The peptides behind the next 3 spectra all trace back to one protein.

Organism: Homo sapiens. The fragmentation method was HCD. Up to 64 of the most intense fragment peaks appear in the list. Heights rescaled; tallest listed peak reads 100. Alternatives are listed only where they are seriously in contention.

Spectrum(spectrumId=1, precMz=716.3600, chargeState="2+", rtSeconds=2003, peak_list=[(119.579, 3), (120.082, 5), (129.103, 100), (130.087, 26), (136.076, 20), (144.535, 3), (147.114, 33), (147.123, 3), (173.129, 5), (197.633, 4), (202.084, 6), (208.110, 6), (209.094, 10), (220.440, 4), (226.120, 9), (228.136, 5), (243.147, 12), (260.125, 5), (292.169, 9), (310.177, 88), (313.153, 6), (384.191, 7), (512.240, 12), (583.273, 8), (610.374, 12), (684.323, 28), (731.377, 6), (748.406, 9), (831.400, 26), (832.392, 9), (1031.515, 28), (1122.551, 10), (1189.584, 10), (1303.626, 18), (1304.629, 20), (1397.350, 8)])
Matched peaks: {"147.114": "y1", "310.177": "y2", "512.240": "y4", "583.273": "y5", "684.323": "y6", "831.400": "y7", "1031.515": "y9", "1189.584": "y11", "1303.626": "y12", "243.147": "b2", "748.406": "b7", "1122.551": "b11", "129.103": "y1-H2O", "130.087": "y1-NH3", "226.120": "b2-NH3", "313.153": "b3-NH3", "384.191": "b4-NH3", "292.169": "b6-H2O^2+", "731.377": "b7-NH3", "202.084": "internal-NS", "260.125": "internal-TAS", "120.082": "imm(F)", "136.076": "imm(Y)", "1304.629": "y12 M+1"}
Potential peptides:
- KNSASLFTASDYK	almost certain

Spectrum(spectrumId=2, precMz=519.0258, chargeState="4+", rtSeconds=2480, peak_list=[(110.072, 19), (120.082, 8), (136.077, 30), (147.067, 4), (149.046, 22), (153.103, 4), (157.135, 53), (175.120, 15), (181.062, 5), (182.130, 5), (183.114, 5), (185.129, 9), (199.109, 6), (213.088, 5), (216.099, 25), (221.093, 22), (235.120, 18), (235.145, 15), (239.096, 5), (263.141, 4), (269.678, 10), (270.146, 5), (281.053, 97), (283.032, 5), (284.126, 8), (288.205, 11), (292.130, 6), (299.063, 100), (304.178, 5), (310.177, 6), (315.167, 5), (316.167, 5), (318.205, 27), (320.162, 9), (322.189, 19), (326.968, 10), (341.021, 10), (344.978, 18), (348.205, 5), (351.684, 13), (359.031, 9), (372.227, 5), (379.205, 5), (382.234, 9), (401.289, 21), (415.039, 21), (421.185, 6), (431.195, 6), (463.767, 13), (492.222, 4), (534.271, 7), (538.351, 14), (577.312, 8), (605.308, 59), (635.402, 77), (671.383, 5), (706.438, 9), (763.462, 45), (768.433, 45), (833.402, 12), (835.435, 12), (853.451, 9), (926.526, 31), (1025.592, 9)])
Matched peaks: {"175.120": "y1", "288.205": "y2", "401.289": "y3", "538.351": "y4", "269.678": "y4^2+", "635.402": "y5", "318.205": "y5^2+", "706.438": "y6", "763.462": "y7", "382.234": "y7^2+", "926.526": "y8", "463.767": "y8^2+", "1025.592": "y9", "185.129": "b2", "322.189": "b3", "534.271": "b5", "605.308": "b6", "351.684": "b7^2+", "833.402": "b8", "304.178": "b3-H2O", "157.135": "a2", "577.312": "a6", "213.088": "internal-PD", "216.099": "internal-SQ", "221.093": "internal-YG", "235.120": "internal-HP", "235.145": "internal-VY-CO", "263.141": "internal-VY", "284.126": "internal-PDA", "292.130": "internal-YGA", "315.167": "internal-SQV", "320.162": "internal-VYG", "348.205": "internal-PHL", "421.185": "internal-AHPD", "110.072": "imm(H)", "136.077": "imm(Y)"}
Potential peptides:
- LAHPDAPMSQVYGAPHLLR	almost certain

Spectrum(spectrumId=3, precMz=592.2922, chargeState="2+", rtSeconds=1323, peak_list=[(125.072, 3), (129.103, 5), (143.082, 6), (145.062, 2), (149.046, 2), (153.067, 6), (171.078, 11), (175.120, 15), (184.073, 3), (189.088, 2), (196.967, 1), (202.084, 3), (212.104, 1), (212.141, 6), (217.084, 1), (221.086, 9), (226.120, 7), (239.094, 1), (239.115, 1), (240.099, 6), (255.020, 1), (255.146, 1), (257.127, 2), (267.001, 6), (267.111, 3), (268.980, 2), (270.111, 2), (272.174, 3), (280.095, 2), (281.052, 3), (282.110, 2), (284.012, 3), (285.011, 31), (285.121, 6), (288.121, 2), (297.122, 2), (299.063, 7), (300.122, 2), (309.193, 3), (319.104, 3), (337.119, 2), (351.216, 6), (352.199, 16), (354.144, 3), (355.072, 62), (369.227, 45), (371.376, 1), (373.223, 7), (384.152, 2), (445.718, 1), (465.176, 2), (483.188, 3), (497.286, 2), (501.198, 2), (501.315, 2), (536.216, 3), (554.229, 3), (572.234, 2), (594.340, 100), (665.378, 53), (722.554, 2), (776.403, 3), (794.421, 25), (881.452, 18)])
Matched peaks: {"175.120": "y1", "272.174": "y2", "369.227": "y3", "497.286": "y4", "594.340": "y5", "665.378": "y6", "794.421": "y7", "881.452": "y8", "202.084": "b3", "255.146": "y2-NH3", "351.216": "y3-H2O", "352.199": "y3-NH3", "776.403": "y7-H2O", "184.073": "b3-H2O", "285.121": "b4-H2O", "501.198": "b6-H2O", "572.234": "b7-H2O", "145.062": "internal-GS", "171.078": "internal-ST-H2O", "189.088": "internal-ST", "217.084": "internal-SE", "226.120": "internal-PQ", "270.111": "internal-SEA-H2O", "288.121": "internal-SEA"}
Potential peptides:
- GGSTSEAPQPPR	almost certain

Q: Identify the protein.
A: Mortality factor 4-like protein 2 (MORF4L2, Q15014).

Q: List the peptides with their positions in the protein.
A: GGSTSEAPQPPR (88-99), LAHPDAPMSQVYGAPHLLR (212-230), KNSASLFTASDYK (265-277).

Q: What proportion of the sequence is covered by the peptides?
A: Coverage 15% (44/288 residues).